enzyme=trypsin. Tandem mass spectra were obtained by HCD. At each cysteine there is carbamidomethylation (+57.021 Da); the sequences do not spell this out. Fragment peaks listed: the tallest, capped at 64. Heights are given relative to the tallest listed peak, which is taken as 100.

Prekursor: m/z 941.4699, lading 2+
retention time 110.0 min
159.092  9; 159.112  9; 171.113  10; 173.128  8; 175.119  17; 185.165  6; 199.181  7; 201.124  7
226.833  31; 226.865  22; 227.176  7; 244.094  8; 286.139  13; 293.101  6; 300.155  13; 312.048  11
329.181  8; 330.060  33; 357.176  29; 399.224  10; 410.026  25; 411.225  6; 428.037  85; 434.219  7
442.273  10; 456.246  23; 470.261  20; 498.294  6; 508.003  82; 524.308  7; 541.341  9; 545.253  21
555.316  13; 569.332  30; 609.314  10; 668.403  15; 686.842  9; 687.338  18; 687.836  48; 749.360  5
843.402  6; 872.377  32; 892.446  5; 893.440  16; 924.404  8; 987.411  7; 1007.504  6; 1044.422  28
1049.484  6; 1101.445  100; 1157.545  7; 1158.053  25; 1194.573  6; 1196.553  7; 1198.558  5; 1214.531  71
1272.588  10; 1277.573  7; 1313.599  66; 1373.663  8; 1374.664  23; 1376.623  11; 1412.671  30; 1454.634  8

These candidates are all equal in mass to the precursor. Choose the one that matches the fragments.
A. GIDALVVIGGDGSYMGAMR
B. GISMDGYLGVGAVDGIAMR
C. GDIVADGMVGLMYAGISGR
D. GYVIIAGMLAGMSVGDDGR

A, GIDALVVIGGDGSYMGAMR.

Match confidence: 99%
Fragment ions:
| m/z | ion |
|---|---|
| 175.12 | y1 +R |
| 434.22 | y4 +GAM |
| 872.38 | y8 |
| 987.41 | y9 +D |
| 1044.42 | y10 +G |
| 1101.45 | y11 +G |
| 1214.53 | y12 +I |
| 1313.60 | y13 +V |
| 1412.67 | y14 +V |
| 171.11 | b2 +GI |
| 286.14 | b3 +D |
| 357.18 | b4 +A |
| 470.26 | b5 +L |
| 569.33 | b6 +V |
| 668.40 | b7 +V |
| 329.18 | a4 |
| 300.16 | internal IDA |
| 399.22 | internal DALV |